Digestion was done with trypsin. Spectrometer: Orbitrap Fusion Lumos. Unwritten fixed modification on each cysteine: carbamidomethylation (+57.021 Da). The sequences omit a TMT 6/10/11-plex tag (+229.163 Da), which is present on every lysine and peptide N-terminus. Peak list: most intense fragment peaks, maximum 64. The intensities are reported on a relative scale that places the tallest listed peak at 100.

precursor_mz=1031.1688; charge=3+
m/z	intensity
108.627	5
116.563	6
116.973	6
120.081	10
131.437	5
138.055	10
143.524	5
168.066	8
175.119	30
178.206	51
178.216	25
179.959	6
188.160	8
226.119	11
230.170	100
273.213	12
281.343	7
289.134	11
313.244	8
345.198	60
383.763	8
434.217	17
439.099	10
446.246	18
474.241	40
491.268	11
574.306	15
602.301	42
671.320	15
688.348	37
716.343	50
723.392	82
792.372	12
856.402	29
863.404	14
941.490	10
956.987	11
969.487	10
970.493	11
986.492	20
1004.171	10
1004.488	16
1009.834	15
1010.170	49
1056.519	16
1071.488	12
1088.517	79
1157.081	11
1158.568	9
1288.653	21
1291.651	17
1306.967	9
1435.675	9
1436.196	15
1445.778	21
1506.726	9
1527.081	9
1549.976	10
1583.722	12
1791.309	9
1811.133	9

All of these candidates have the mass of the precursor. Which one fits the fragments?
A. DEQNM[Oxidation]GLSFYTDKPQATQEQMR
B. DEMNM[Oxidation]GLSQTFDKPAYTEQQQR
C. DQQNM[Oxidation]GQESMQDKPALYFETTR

Option A: DEQNM[Oxidation]GLSFYTDKPQATQEQMR. How many b and y ions match? 12 for A, 5 for B and 2 for C.

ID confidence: firm
Marked peaks: immonium F = 120.08, y1 = 175.12, internal PQ = 226.12, tag ion = 230.17, y2-NH3 = 289.13, b1 = 345.20, y3 = 434.22, a2 = 446.25, b2 = 474.24, a3 = 574.31, b3 = 602.30, a4 = 688.35, b4 = 716.34, y10++ = 723.39, y6 = 792.37, b6-CH4SO = 856.40, y7 = 863.40, b7-CH4SO = 969.49, b7-CH4SO isotope = 970.49, y14++ = 986.49, parent-CH4SO+++ = 1009.83, parent-CH4SO+++ isotope = 1010.17, b8-CH4SO = 1056.52, y9-NH3 = 1071.49, y9 = 1088.52, y10 = 1445.78